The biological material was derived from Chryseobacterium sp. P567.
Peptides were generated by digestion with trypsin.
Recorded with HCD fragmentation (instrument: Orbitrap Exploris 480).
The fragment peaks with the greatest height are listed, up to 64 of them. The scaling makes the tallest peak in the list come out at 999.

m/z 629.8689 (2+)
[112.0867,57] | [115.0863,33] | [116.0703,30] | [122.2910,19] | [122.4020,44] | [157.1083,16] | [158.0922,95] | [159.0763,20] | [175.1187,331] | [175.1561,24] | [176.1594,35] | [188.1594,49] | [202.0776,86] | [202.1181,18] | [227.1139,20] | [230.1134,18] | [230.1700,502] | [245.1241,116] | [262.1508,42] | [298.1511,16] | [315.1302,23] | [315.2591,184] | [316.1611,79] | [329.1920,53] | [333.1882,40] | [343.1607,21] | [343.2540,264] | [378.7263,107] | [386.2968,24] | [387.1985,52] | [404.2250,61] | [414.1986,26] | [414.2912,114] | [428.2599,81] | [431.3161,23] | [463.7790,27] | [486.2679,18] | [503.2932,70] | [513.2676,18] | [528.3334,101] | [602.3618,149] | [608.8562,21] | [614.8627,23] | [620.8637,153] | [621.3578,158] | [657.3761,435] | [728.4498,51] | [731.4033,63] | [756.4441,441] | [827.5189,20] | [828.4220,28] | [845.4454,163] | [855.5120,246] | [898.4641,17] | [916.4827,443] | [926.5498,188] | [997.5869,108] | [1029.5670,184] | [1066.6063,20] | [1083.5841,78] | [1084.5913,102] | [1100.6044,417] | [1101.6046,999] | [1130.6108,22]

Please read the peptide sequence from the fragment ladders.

Taking the precursor at m/z 629.8689 with its charge of 2+, we get a neutral mass of 1257.723 Da.

y ladder from the C-terminus, baseline water + proton = 19.018:
y1 175.1187: +156.1009 = R
y2 262.1508: +87.0321 = S
y3 333.1882: +71.0374 = A
y4 404.2250: +71.0368 = A
y5 503.2932: +99.0682 = V
y6 602.3618: +99.0686 = V
y7 731.4033: +129.0415 = E
y8 845.4454: +114.0421 = N
y9 916.4827: +71.0373 = A
Delta mass, final y ion to intact peptide (MH+): 342.25 = L/I with the terminal +229.16

b series, N-terminal end first, starting from the mass of a proton (1.007):
b1 343.2540: +342.2467 = L/I with the terminal +229.16
b2 414.2912: +71.0372 = A
b3 528.3334: +114.0422 = N
b4 657.3761: +129.0427 = E
b5 756.4441: +99.0680 = V
b6 855.5120: +99.0679 = V
b7 926.5498: +71.0378 = A
b8 997.5869: +71.0371 = A
Spacing between the final b ion and MH+ minus water: 243.13 = a mass that would fit R + S

The match is [+229.1629]-LANEVVAASR (calculated mass 1257.724 Da). The masses do not tell L from I, so that choice is not read from the ladders.

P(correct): 99%
Labelled peaks:
112.0867  imm(R-NH3)
157.1083  y1-H2O
158.0922  y1-NH3
159.0763  internal AS
175.1187  y1
230.1134  internal AAS
230.1700  tag ion
245.1241  y2-NH3
262.1508  y2
315.1302  internal ANE
315.2591  a1
316.1611  y3-NH3
333.1882  y3
343.1607  internal NEV
343.2540  b1
386.2968  a2
387.1985  y4-NH3
404.2250  y4
414.1986  internal ANEV
414.2912  b2
486.2679  y5-NH3
503.2932  y5
528.3334  b3
602.3618  y6
620.8637  prec-H2O^2
621.3578  prec-NH3^2
657.3761  b4
728.4498  a5
731.4033  y7
756.4441  b5
827.5189  a6
828.4220  y8-NH3
845.4454  y8
855.5120  b6
916.4827  y9
926.5498  b7
997.5869  b8
1066.6063  b9-H2O